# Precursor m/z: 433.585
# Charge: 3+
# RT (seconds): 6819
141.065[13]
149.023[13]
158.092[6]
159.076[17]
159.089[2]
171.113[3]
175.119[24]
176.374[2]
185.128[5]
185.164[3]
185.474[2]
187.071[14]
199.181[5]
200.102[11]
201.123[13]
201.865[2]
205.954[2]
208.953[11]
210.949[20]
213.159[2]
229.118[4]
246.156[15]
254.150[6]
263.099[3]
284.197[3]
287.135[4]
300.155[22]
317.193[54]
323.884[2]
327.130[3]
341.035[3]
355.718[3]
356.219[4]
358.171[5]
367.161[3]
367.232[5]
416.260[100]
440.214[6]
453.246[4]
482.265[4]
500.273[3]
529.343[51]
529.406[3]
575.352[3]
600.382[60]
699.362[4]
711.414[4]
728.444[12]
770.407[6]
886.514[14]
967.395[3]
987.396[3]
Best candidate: ADLLSAQALVAAR (0.99)
Mods: none; Molecular formula: C56H99N17O18; Monoisotopic mass: 1297.7354 Da; Bonds covered: 11 of 12; Organism: Bdellovibrio bacteriovorus
Labelled peaks: 158.092 [y1-17] | 159.076 [a2] | 171.113 [internal-VA] | 175.119 [y1] | 185.128 [internal-AL] | 185.164 [internal-LV-28] | 187.071 [b2] | 200.102 [internal-AQ] | 201.123 [internal-LS] | 213.159 [internal-LV] | 229.118 [internal-DL] | 246.156 [y2] | 284.197 [internal-ALV] | 287.135 [internal-SAQ] | 300.155 [b3] | 317.193 [y3] | 358.171 [internal-SAQA] | 416.260 [y4] | 482.265 [b5-18] | 500.273 [b5] | 529.343 [y5] | 600.382 [y6] | 699.362 [b7] | 711.414 [y7-17] | 728.444 [y7] | 770.407 [b8] | 886.514 [y9]

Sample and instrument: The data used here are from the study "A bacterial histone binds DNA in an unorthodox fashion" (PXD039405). Sample conditions: organism: Bdellovibrio bacteriovorus; material: cells; extract: whole cell extract; method: Q Exactive, HCD, 120 min gradient. For digestion, trypsin was used. The fragments were produced by HCD.